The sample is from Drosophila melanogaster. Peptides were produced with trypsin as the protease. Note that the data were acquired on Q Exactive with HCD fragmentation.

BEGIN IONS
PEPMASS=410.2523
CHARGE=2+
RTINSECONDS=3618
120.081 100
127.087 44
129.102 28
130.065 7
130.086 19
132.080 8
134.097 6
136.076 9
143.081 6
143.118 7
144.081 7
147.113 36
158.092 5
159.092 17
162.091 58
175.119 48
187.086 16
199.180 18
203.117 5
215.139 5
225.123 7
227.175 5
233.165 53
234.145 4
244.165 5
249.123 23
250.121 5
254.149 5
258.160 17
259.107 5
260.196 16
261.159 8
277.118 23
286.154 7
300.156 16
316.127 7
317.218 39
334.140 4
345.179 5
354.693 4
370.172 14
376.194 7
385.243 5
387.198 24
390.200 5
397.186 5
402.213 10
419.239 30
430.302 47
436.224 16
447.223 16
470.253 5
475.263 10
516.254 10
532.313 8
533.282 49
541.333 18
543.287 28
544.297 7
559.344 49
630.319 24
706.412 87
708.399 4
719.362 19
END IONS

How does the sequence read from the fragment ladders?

The 2+ precursor at m/z 410.2523 corresponds to a neutral mass of 818.490 Da.

The y-ion series, read from the C-terminus, with a start of 19.018 (water plus a proton):
y1 147.113: +128.095 = K
y2 260.196: +113.083 = L/I
y3 317.218: +57.022 = G
y4 430.302: +113.084 = L/I
y5 559.344: +129.042 = E
y6 706.412: +147.068 = F
Subtract the last y ion from the whole peptide (MH+): 113.09 = L/I

b series, reading in from the N-terminus, initial value a proton (1.007):
b2 261.159: +260.152 = possibly F + L/I (order not shown)
b3 390.200: +129.041 = E

This spectrum was matched to IFELGLK, which has a computed mass of 818.490 Da. These steps cannot tell L from I.

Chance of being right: 99%
Fragment annotation: 120.081 (imm(F)) | 706.412 (y6) | 233.165 (a2) | 559.344 (y5) | 430.302 (y4) | 317.218 (y3) | 147.113 (y1) | 129.102 (y1-H2O) | 130.086 (y1-NH3) | 541.333 (y5-H2O) | 260.196 (y2) | 447.223 (internal-FELG) | 300.156 (internal-ELG) | 261.159 (b2) | 390.200 (b3)